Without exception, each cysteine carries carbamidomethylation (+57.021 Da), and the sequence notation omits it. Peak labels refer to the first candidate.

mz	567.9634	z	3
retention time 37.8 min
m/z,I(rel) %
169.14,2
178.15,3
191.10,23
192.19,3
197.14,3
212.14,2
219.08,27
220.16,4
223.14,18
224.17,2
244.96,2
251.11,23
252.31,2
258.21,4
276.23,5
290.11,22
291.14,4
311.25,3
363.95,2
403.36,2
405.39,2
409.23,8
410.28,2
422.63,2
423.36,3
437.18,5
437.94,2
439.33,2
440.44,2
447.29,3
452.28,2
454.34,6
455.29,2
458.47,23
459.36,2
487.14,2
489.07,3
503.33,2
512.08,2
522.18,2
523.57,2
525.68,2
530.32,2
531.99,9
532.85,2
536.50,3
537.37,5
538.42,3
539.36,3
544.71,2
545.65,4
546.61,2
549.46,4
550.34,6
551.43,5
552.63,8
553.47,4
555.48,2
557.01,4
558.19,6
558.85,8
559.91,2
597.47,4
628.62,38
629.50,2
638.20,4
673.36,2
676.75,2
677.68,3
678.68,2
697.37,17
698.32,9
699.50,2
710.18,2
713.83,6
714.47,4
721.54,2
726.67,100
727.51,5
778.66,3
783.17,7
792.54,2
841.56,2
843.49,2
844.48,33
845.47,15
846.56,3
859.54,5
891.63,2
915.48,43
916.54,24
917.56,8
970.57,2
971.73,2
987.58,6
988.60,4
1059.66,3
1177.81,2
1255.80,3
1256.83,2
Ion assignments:
- 276.23: y2 +EK
- 405.39: y3 +E
- 673.36: y5 +HM
- 859.54: y6 +W
- 1059.66: y8 +SL
- 1255.80: y10 +PV
- 628.62: y10++
- 726.67: y12++ +PV
- 251.11: b2 +HI
- 447.29: b4 +PV
- 713.83: b12++
- 258.21: y2-H2O
- 223.14: a2
- 1256.83: y10 13C
Top hit: HIPVPVSLWHMEEK
Reliability: 99%
Mods: none; Chemical formula: C79H120N20O20S; Monoisotopic mass: 1700.8708 Da; Error: -1.5 ppm; Bond coverage: 7 of 13; Protein match: Uncharacterized protein (Tb09.244.2670, Q38CY1); Position in protein: 315-328; Measured neutral mass: 1700.868 Da; Order not shown by the fragments: H1-I2, P3-V4, P5-V6, S7-L8, H10-M11, E13-K14

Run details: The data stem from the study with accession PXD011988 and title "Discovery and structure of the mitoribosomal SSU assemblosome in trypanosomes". The biological source of the sample is Trypanosoma brucei brucei TREU927. Peptides were generated by digestion with trypsin. The measurements were made on LTQ Orbitrap Elite. Fragment tolerance: 0.5 m/z.